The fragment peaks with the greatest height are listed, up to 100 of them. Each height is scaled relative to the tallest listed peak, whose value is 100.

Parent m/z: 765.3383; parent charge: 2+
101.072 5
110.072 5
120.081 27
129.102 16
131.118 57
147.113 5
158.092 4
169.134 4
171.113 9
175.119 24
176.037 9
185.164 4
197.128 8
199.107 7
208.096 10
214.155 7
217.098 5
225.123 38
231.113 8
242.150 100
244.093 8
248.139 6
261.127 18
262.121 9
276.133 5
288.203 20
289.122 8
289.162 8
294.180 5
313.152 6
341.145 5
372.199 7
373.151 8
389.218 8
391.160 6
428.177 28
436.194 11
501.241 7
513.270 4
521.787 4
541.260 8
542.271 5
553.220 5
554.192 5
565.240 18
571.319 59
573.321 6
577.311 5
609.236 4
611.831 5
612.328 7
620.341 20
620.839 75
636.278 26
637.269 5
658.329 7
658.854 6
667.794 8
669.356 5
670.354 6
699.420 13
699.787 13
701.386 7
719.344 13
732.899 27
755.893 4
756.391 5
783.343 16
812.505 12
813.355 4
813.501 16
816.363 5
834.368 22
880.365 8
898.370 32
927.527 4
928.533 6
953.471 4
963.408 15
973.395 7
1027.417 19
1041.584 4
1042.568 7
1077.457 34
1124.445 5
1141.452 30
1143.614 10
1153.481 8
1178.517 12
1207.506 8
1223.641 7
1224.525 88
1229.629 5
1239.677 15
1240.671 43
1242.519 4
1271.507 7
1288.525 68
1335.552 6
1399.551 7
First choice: IQFNES[Formyl]FAEM[Oxidation]NR
Match probability: 90%
Next best: none
Modifications: formylation on S6 and oxidation on M10 | Molecular formula: C65H96N18O23S | Theoretical neutral mass: 1528.6616 Da | Share of listed intensity explained: 46% | Bond coverage: 10 of 11 | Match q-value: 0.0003 | Protein match: Cytochrome c oxidase subunit 4 isoform 1, mitochondrial (Cox4i1, P19783) | Taxon: Mus musculus | Neutral mass: 1528.662 Da | Order not fixed by the main ion series: I1-Q2
Assigned peaks:
m/z 101.07: immonium Q
m/z 120.08: immonium F
m/z 158.09: y1-NH3
m/z 175.12: y1
m/z 214.16: a2
m/z 225.12: b2-NH3
m/z 242.15: b2
m/z 289.16: y2
m/z 372.20: y3-CH4SO
m/z 373.15: internal FNE-H2O
m/z 389.22: b3
m/z 391.16: internal FNE
m/z 436.19: y3
m/z 501.24: y4-CH4SO
m/z 565.24: y4
m/z 636.28: y5
m/z 699.79: y11-H2O 2+
m/z 719.34: y6-CH4SO
m/z 783.34: y6
m/z 834.37: y7-CH4SO
m/z 880.37: y7-H2O
m/z 898.37: y7
m/z 1027.42: y8
m/z 1077.46: b9-NH3
m/z 1141.45: y9
m/z 1224.53: y10-CH4SO
m/z 1271.51: y10-NH3
m/z 1288.53: y10
m/z 1399.55: y11-NH3

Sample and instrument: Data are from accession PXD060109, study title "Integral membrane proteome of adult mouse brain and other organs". In terms of species, the sample is from Mus musculus. Digestion of the proteins employed trypsin.